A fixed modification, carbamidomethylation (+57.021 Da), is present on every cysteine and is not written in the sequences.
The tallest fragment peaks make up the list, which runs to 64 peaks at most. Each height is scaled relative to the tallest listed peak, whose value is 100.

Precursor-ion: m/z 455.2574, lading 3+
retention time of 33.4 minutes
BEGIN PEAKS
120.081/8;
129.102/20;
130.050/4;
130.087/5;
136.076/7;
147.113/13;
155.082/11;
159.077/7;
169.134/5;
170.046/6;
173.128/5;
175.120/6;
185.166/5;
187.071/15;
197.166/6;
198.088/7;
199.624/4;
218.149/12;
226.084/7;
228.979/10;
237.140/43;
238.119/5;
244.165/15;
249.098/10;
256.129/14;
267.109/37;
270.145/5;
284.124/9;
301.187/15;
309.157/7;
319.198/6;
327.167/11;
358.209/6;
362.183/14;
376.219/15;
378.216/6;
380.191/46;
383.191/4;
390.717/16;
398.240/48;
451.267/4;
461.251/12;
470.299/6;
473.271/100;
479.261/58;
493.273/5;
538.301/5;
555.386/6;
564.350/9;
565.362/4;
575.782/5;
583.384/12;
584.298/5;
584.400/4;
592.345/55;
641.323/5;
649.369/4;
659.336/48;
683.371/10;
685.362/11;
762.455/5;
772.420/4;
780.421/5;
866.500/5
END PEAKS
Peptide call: EHIVLIGEPGTAK (prob. 0.40); EHVILIGEPGTAK (prob. 0.35)
Two adjacent residues could be the other way round.
Observed mass: 1362.750 Da
Marked peaks for the leading candidate:
BEGIN PEAKS
120.081/8 ?;
129.102/20 y1-H2O;
130.050/4 ?;
130.087/5 y1-NH3;
136.076/7 ?;
147.113/13 y1;
155.082/11 internal PG;
159.077/7 internal GT;
169.134/5 ?;
170.046/6 ?;
173.128/5 ?;
175.120/6 ?;
185.166/5 ?;
187.071/15 internal GE;
197.166/6 ?;
198.088/7 ?;
199.624/4 ?;
218.149/12 y2;
226.084/7 ?;
228.979/10 ?;
237.140/43 y5^2;
238.119/5 internal PGT-H2O;
244.165/15 ?;
249.098/10 b2-H2O;
256.129/14 internal PGT;
267.109/37 b2;
270.145/5 ?;
284.124/9 internal GEP;
301.187/15 y3-H2O;
309.157/7 ?;
319.198/6 y3;
327.167/11 internal PGTA;
358.209/6 y4-H2O;
362.183/14 b3-H2O;
376.219/15 y4;
378.216/6 ?;
380.191/46 b3;
383.191/4 ?;
390.717/16 ?;
398.240/48 ?;
451.267/4 a4;
461.251/12 b4-H2O;
470.299/6 ?;
473.271/100 y5;
479.261/58 b4;
493.273/5 ?;
538.301/5 ?;
555.386/6 ?;
564.350/9 a5;
565.362/4 ?;
575.782/5 ?;
583.384/12 ?;
584.298/5 y6-H2O;
584.400/4 ?;
592.345/55 b5;
641.323/5 y7-H2O;
649.369/4 ?;
659.336/48 y7;
683.371/10 ?;
685.362/11 ?;
762.455/5 b7;
772.420/4 y8;
780.421/5 ?;
866.500/5 ?
END PEAKS

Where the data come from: The proteins had been digested by trypsin. The mass spectrometer used was Orbitrap Exploris 480, with HCD as the fragmentation method.